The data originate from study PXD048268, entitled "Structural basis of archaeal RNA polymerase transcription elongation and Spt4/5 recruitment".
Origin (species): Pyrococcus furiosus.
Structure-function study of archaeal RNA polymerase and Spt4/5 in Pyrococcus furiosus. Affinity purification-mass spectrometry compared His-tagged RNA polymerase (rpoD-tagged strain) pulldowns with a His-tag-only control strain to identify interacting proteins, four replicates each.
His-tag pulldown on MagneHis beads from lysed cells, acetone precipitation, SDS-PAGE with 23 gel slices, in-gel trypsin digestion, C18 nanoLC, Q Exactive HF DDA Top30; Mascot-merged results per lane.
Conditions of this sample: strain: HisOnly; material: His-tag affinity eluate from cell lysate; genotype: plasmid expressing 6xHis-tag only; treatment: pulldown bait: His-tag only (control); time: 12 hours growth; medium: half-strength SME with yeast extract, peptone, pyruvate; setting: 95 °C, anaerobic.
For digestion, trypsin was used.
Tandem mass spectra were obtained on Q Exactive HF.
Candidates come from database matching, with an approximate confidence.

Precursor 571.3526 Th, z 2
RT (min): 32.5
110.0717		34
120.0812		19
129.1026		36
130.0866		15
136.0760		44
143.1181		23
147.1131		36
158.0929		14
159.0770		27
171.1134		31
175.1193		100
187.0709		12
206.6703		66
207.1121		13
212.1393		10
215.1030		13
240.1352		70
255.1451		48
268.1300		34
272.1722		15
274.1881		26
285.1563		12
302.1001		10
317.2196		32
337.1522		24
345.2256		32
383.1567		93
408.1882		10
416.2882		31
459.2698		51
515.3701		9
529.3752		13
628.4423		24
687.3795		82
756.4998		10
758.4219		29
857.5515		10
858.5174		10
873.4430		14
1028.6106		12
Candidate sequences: {"LGNTQVLVGIK": 0.99}
Elemental formula: C51H92N14O15; Theoretical neutral mass: 1140.6867 Da; Mass error: +3.5 ppm; Backbone bonds with an ion: 9 of 10; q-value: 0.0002; Protein: Exosome complex component Rrp42 (rrp42, Q8U0M0); Position in protein: 54-64; Taxon: Pyrococcus furiosus; Precursor neutral mass: 1140.691 Da; Stretches of unproven order: G9-I10
Peaks accounted for: y1 147.1131, y3 317.2196, y4 416.2882, y5 529.3752, y6 628.4423, y7 756.4998, y8 857.5515, y10 1028.6106, b2 171.1134, b3 285.1563, y1-H2O 129.1026, y1-NH3 130.0866, b3-NH3 268.1300, a2 143.1181